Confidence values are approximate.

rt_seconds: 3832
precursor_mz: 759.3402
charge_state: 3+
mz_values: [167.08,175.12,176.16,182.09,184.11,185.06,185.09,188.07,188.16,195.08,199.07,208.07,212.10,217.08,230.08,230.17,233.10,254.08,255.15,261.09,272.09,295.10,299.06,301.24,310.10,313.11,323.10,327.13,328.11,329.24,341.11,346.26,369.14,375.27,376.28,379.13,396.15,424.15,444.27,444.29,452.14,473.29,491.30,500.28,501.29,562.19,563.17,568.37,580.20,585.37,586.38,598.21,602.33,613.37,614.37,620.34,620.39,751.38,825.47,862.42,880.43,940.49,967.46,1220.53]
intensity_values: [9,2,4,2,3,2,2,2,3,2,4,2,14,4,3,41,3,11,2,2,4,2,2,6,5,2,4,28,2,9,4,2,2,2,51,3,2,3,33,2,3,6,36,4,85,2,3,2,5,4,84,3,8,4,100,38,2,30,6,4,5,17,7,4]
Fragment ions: 614.37 = b4, 501.29 = b3, 586.38 = a4, 376.28 = y1, 230.17 = whole tag, 620.34 = y3, 491.30 = y2, 444.27 = b2, 751.38 = y4, 327.13 = int(PND), 940.49 = b7, 212.10 = int(PN), 329.24 = b1, 602.33 = y3-H2O, 967.46 = y6, 825.47 = b6, 301.24 = a1, 473.29 = a3, 880.43 = y5, 217.08 = int(SE), 862.42 = y5-H2O, 199.07 = int(SE-H2O), 230.08 = int(ND), 233.10 = int(EM-CO), 184.11 = int(PN-CO), 261.09 = int(EM)
Call: (+229.16)-VDGIPNDS(+79.97)SDSEMEDK(+229.16)
How sure: 0.55
Alternatives: (+229.16)-VDGIPNDSS(+79.97)DSEMEDK(+229.16) (0.40)
The site of the modification is ambiguous.
Source protein: 3'-5' RNA helicase YTHDC2 (YTHDC2, Q9H6S0)
Location: 1082-1097
Species: Homo sapiens
Observed mass: 2274.999 Da

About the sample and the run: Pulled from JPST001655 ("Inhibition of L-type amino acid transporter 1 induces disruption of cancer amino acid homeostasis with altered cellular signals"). Species: Homo sapiens. Experimental condition: material: biliary tract cancer cells; strain: KKU-100; time: 30 min; extract: Fe(III)-IMAC phosphopeptide enrichment. Protein digestion was performed with trypsin. Instrument for these spectra: Q Exactive.